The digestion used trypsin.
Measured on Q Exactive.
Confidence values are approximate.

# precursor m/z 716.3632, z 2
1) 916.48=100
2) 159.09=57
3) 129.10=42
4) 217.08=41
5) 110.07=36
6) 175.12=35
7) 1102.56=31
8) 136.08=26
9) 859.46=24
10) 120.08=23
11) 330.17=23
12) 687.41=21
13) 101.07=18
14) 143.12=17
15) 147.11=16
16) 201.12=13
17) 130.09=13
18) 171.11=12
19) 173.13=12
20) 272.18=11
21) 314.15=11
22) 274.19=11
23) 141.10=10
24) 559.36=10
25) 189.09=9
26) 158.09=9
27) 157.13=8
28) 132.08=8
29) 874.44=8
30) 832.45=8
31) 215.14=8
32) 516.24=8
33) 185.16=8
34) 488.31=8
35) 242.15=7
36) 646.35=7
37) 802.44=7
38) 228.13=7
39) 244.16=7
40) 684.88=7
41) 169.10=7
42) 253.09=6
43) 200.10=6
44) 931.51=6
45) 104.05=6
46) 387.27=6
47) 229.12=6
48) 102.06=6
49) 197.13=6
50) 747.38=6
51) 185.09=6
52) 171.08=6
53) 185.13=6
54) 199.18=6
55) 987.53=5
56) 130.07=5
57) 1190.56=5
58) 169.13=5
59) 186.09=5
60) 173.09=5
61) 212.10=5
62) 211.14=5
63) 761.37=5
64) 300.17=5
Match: TDLWGGDQATIVR [tentative]; or TDLWGGDQATLVR [tentative]
These differ only by I and L, which have the same mass.
Peak assignments for the first candidate: 175.12 y1 +R; 274.19 y2 +V; 387.27 y3 +I; 559.36 y5 +AT; 687.41 y6 +Q; 802.44 y7 +D; 859.46 y8 +G; 916.48 y9 +G; 1102.56 y10 +W; 217.08 b2 +TD; 330.17 b3 +L; 516.24 b4 +W; 158.09 y1-NH3; 189.09 a2; 173.09 internal AT; 197.13 internal TI-H2O; 200.10 internal QA; 201.12 internal DL-CO; 215.14 internal TI; 229.12 internal DL; 272.18 internal LW-CO; 300.17 internal LW; 101.07 Imm-Q; 159.09 Imm-W